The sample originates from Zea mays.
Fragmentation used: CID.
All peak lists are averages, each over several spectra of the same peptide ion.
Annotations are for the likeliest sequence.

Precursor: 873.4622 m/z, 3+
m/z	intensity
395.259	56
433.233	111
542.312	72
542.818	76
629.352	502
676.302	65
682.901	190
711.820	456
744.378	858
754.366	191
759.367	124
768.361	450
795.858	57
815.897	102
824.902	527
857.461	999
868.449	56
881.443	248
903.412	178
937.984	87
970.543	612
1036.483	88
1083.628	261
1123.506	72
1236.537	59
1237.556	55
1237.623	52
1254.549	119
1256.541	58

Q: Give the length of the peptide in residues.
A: Residue count: 23.

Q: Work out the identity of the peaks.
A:
y4 433.233
y6 +PV 629.352
y7 +D 744.378
y8 +I 857.461
y9 +L 970.543
y10 +L 1083.628
y10++ 542.312
y13++ +PAI 682.901
b8 1036.483
b9 +S 1123.506
b10 +M 1254.549
b11++ +P 676.302
b12++ +A 711.820
b13++ +I 768.361
b14++ +L 824.902
b15++ +L 881.443
b16++ +I 937.984
b10-H2O 1236.537
b14-H2O++ 815.897
internal PAIL 395.259
y10++ isotope 542.818
b10-H2O isotope 1237.556

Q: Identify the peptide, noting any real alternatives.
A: VC(cam)TYYHLVSMPAILLIDPVTGQK
Estimated confidence: very high, 99%